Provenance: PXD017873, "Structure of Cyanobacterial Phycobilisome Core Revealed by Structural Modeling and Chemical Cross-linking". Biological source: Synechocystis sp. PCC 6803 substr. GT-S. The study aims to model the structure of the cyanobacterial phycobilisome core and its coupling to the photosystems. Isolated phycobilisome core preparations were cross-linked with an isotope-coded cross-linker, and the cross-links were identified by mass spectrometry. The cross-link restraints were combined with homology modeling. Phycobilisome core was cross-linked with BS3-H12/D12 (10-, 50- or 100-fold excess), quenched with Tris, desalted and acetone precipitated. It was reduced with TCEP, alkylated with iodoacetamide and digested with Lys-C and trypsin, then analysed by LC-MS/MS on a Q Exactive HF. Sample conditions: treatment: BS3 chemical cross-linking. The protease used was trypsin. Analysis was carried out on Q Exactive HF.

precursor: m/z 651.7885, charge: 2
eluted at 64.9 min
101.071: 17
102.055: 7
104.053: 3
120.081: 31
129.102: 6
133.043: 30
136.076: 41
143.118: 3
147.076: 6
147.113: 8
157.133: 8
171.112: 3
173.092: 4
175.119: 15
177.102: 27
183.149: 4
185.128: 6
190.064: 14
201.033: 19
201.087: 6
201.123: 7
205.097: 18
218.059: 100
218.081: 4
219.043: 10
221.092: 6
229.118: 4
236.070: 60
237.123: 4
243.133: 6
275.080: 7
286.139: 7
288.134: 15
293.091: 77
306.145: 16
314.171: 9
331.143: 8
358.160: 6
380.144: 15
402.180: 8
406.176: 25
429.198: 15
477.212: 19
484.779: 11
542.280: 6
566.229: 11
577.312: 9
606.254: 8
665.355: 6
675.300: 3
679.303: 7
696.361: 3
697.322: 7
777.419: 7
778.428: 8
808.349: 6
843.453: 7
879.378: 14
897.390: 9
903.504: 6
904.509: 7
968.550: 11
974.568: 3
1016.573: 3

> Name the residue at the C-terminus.
G, that is, glycine.

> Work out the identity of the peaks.
E immonium (102.055), F immonium (120.081), C(cam) immonium (133.043), Y immonium (136.076), int. IG-28 (143.118), int. AI-28 (157.133), int. IG (171.112), int. EA-28 (173.092), a2 (177.102), int. AI (185.128), int. EA (201.087), int. DL-28 (201.123), b2 (205.097), y2-18 (218.059), int. DL (229.118), y2 (236.070), int. LE (243.133), y3-18 (275.080), b3-18 (288.134), y3 (293.091), b3 (306.145), int. LEA (314.171), int. IGC(+57.02) (331.143), int. DLE (358.160), int. TYD (380.144), int. AIGC(+57.02) (402.180), y4 (406.176), int. DLEA (429.198), y5 (477.212), b5-18 (566.229), y6 (606.254), b6-18 (679.303), b6 (697.322), b7-18 (808.349), b8 (897.390)

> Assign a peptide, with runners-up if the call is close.
1. GFTYDLEAIGC(+57.02)G, 99%

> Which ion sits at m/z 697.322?
mz=697.322; ion=b6; description=the first 6 residues (GFTYDL), charge 1+